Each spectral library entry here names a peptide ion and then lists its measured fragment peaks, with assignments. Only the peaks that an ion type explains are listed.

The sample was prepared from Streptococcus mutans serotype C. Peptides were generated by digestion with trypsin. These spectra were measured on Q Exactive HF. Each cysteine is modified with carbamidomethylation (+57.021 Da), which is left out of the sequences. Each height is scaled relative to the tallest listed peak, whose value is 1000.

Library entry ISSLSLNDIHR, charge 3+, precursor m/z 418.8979
87.056: 68 <immonium N>
110.072: 86 <immonium H>
147.076: 110 <SS-CO internal>
173.128: 1000 <a2>
175.071: 107 <SS internal>
175.119: 335 <y1>
183.113: 106 <b2-H2O>
201.123: 474 <b2>
229.118: 25 <DI internal>
270.145: 268 <b3-H2O>
288.155: 95 <b3>
295.151: 27 <y2-NH3>
312.177: 201 <y2>
375.186: 29 <SSLS internal>
384.214: 28 <y6^2>
425.262: 262 <y3>
427.731: 79 <y7^2>
430.193: 26 <SLND internal>
470.264: 21 <b5-H2O>
484.269: 21 <y8^2>
523.264: 19 <y4-NH3>
540.288: 178 <y4>
637.306: 67 <y5-NH3>
654.330: 522 <y5>
767.415: 295 <y6>
836.437: 27 <y7-H2O>
837.421: 85 <y7-NH3>
854.447: 853 <y7>
967.522: 111 <y8>
Estimated probability: 99%

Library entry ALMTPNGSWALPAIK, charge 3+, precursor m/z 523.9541
129.102: 318 <y1-H2O>
130.086: 251 <y1-NH3>
141.103: 50 <PA-CO internal>
147.113: 284 <y1>
157.134: 727 <a2>
159.091: 609 <immonium W>
169.097: 298 <PA internal>
185.129: 282 <b2>
205.101: 191 <MT-CO internal>
212.103: 166 <PN internal>
233.095: 98 <MT internal>
260.198: 162 <y2>
269.124: 62 <PNG internal>
282.181: 221 <ALP internal>
331.236: 56 <y3>
353.217: 89 <ALPA internal>
428.287: 1000 <y4>
541.373: 93 <y5>
577.324: 59 <y11^2>
612.407: 467 <y6>
798.482: 173 <y7>
942.539: 63 <y9>
Estimated probability: 99%